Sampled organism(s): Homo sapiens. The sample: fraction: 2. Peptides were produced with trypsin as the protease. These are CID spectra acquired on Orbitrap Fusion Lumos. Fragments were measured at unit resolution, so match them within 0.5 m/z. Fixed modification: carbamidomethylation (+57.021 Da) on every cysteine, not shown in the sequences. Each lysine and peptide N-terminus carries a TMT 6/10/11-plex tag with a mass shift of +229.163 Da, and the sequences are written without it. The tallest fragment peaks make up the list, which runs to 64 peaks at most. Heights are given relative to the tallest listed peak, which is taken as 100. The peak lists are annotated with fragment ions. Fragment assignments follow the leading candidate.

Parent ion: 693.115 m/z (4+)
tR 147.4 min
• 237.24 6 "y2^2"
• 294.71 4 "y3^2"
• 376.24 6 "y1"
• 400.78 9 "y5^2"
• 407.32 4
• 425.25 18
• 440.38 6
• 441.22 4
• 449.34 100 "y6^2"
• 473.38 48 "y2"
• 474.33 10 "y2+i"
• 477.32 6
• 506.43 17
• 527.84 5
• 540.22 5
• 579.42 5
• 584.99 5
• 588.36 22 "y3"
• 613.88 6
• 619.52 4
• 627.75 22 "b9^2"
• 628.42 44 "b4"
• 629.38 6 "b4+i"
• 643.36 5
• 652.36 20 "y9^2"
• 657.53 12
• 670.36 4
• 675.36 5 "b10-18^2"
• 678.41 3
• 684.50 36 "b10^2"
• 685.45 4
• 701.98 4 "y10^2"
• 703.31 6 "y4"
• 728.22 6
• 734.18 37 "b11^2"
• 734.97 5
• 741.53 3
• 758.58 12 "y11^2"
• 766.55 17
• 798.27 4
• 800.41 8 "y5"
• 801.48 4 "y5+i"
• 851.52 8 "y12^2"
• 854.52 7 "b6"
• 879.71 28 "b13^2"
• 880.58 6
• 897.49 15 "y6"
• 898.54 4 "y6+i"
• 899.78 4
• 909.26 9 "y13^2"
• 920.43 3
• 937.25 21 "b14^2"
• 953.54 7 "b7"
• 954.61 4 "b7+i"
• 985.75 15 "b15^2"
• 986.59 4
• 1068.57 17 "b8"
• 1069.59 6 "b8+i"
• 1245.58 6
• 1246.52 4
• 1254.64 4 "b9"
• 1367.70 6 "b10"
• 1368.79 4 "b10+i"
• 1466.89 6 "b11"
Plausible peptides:
  GLDIPEVDWIVQYDPPDDPK [99%]
From protein: ATP-dependent RNA helicase DDX18 (DDX18, Q9NVP1); Residues: 488-507; Organism: Homo sapiens; Observed mass: 2768.431 Da